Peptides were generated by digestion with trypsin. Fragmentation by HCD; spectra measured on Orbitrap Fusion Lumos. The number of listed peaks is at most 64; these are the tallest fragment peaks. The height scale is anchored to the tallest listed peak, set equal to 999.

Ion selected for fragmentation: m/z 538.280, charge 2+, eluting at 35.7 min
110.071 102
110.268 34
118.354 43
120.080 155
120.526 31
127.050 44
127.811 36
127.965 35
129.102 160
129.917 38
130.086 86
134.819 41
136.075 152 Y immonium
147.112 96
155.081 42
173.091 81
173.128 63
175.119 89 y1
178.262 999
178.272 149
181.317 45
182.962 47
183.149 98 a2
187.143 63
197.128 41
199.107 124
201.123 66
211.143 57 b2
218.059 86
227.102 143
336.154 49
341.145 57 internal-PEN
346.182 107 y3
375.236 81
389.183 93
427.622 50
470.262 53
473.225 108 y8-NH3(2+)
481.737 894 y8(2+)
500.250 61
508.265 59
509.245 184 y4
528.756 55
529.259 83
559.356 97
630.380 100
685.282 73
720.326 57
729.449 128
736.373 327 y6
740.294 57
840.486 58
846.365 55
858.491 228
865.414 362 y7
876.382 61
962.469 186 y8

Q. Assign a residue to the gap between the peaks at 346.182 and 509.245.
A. Taking the difference yields 163.063, in agreement with tyrosine (Y), residue mass 163.063.

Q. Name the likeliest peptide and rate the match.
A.
1. LPENLYNGR: 99%

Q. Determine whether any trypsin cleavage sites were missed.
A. Zero.

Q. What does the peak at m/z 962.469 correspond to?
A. m/z 962.469 is identified as y8, representing the last 8 residues (PENLYNGR), charge 1+.

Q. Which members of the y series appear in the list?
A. y1, y3, y4, y6, y7 and y8.

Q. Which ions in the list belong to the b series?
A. b2.